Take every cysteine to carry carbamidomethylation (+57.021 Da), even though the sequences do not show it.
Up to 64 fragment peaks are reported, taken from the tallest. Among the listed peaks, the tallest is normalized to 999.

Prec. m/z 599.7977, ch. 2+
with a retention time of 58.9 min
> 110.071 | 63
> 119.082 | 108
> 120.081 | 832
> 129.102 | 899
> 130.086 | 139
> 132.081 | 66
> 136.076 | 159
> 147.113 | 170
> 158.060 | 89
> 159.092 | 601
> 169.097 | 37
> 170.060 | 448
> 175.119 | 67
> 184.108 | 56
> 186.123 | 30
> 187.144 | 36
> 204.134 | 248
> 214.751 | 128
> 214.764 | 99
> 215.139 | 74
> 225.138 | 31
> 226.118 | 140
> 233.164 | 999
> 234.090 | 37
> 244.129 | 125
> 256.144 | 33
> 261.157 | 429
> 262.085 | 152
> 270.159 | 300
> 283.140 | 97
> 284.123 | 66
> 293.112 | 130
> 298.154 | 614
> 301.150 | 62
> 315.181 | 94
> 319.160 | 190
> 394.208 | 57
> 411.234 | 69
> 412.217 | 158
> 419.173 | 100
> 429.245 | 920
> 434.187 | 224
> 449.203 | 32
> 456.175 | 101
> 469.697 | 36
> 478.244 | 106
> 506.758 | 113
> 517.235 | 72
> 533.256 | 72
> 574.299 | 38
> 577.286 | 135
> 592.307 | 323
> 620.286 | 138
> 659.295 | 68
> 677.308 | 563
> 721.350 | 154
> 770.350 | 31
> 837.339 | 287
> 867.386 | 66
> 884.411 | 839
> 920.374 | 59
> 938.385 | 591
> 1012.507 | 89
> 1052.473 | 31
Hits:
1) WKYEYPANK	99%
PTMs: none
Chemical formula: C58H79N13O15
Bond coverage: 7 of 8
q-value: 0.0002
Measured neutral mass: 1197.581 Da
Peak labels: 147.113 is y(1) +K | 261.157 is y(2) +N | 429.245 is y(4) +PA | 592.307 is y(5) +Y | 721.350 is y(6) +E | 884.411 is y(7) +Y | 1012.507 is y(8) +K | 506.758 is y(8)(2+) | 315.181 is b(2) +WK | 478.244 is b(3) +Y | 770.350 is b(5) +EY | 1052.473 is b(8) +PAN | 129.102 is y(1)-H2O | 130.086 is y(1)-NH3 | 244.129 is y(2)-NH3 | 411.234 is y(4)-H2O | 412.217 is y(4)-NH3 | 867.386 is y(7)-NH3 | 298.154 is b(2)-NH3 | 283.140 is internal-PAN | 456.175 is internal-YEY | 136.076 is imm. Y | 159.092 is imm. W
Likely interfering peptide: FLTCGSVDDGK (2+, m/z 599.77): 204.134 is y(2) | 319.160 is y(3) | 434.187 is y(4) | 533.256 is y(5) | 620.286 is y(6) | 677.308 is y(7) | 837.339 is y(8) | 938.385 is y(9)

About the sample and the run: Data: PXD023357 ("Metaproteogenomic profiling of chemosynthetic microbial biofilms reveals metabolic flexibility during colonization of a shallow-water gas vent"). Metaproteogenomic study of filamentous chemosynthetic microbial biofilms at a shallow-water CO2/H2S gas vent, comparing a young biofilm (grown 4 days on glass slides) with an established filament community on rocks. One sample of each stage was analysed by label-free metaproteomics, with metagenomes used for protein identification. Conditions of this sample: organism: microbial mat metagenome (Epsilon- and Gammaproteobacteria); material: filamentous microbial biofilm; setting: shallow-water marine gas vent, about 3 m depth; extract: total protein, Laemmli buffer and urea, in-gel trypsin digest; method: label-free nanoLC-MS/MS, C18, Q Exactive HF, data-dependent acquisition. The proteins had been digested by trypsin.